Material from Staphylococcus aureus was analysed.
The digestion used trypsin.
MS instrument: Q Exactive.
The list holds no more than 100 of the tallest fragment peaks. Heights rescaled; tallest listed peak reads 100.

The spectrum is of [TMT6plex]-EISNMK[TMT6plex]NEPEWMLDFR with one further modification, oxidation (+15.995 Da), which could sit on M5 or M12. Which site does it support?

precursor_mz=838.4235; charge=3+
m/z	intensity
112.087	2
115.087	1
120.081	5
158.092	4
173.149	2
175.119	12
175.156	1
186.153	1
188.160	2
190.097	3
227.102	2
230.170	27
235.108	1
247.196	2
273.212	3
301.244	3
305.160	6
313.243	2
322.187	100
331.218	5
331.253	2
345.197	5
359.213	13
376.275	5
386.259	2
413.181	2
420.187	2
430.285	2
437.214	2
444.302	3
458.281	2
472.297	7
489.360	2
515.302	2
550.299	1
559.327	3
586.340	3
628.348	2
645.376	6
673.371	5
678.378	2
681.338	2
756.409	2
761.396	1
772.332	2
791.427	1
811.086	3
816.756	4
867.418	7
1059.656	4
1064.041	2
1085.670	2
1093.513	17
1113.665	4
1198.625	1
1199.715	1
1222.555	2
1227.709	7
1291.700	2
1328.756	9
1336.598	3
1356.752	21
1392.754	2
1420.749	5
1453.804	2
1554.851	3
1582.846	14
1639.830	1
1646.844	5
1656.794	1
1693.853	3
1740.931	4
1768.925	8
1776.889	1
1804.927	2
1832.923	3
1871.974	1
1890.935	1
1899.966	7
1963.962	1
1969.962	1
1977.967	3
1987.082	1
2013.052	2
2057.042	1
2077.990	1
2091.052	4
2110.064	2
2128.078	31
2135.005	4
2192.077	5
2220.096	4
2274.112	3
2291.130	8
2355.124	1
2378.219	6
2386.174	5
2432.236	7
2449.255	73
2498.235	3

The site is M5, that is, [TMT6plex]-EISNM[Oxidation]K[TMT6plex]NEPEWMLDFR. M5 fits y_6 at 867.418, y_8 at 1093.513 and b_10 at 1646.844; the alternative, M12, fails to.

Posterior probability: 99%
Explained peaks: 112.09 [immonium R-NH3], 120.08 [immonium F], 158.09 [y_1-NH3], 175.12 [y_1], 230.17 [whole tag], 305.16 [y_2-NH3], 322.19 [y_2], 331.22 [a_1], 359.21 [b_1], 413.18 [internal-PEW], 420.19 [y_3-NH3], 437.21 [y_3], 444.30 [a_2], 472.30 [b_2], 550.30 [y_4], 559.33 [b_3], 645.38 [a_4], 673.37 [b_4], 681.34 [y_5], 756.41 [b_5-CH4SO], 772.33 [internal-PEWMLD], 867.42 [y_6], 1093.51 [y_8], 1113.67 [b_6-CH4SO], 1222.56 [y_9], 1227.71 [b_7-CH4SO], 1291.70 [b_7], 1336.60 [y_10], 1356.75 [b_8-CH4SO], 1392.75 [a_8], 1420.75 [b_8], 1453.80 [b_9-CH4SO], 1582.85 [b_10-CH4SO], 1646.84 [b_10], 1693.85 [y_11], 1768.93 [b_11-CH4SO], 1776.89 [y_12-CH4SO], 1804.93 [a_11], 1832.92 [b_11], 1890.94 [y_13-CH4SO], 1899.97 [b_12-CH4SO], 1963.96 [b_12], 1977.97 [y_14-CH4SO], 2013.05 [b_13-CH4SO], 2091.05 [y_15-CH4SO], 2128.08 [b_14-CH4SO], 2192.08 [b_14]